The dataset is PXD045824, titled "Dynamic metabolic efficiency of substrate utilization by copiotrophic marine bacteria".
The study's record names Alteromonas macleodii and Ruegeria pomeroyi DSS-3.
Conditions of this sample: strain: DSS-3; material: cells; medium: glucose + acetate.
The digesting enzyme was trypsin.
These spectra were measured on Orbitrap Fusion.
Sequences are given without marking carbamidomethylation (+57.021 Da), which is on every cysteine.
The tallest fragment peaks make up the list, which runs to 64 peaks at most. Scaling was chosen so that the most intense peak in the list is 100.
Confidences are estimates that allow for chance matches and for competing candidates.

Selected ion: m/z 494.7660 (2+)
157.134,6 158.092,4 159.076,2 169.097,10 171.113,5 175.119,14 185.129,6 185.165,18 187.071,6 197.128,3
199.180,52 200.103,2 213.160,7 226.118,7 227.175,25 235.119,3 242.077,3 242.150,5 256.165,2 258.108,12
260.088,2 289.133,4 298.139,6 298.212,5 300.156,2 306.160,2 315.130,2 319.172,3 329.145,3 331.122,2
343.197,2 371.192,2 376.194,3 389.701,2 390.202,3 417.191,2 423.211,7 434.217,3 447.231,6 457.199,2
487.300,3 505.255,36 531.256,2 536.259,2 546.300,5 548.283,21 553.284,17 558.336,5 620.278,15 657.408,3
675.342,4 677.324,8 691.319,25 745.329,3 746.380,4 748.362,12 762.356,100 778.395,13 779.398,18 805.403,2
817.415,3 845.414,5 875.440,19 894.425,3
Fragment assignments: {"y(1)": 175.12, "y(2)": 306.16, "y(3)": 434.22, "y(4)": 505.26, "y(5)": 620.28, "y(6)": 691.32, "y(7)": 762.36, "y(8)": 875.44, "b(2)": 227.18, "b(3)": 298.21, "y(1)-NH3": 158.09, "y(2)-NH3": 289.13, "y(3)-NH3": 417.19, "y(7)-NH3": 745.33, "a(2)": 199.18, "int. LA-CO": 157.13, "int. AD-CO": 159.08, "int. LA": 185.13, "int. AD": 187.07, "int. AQ": 200.10, "int. LAA": 256.17, "int. AAD": 258.11, "int. DAQ": 315.13, "int. AADA": 329.15, "int. LAAD": 371.19}
Ranked matches:
- ILAADAQMR (0.99)
Chemical formula: C41H73N13O13S
Theoretical neutral mass: 987.5172 Da
Error: +0.3 ppm
Backbone bonds with an ion: 8 of 8
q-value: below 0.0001
Protein: Cytochrome c-type biogenesis protein CycH (cycH, Q5LQY3)
Species: Ruegeria pomeroyi
Residues the ladder does not order: none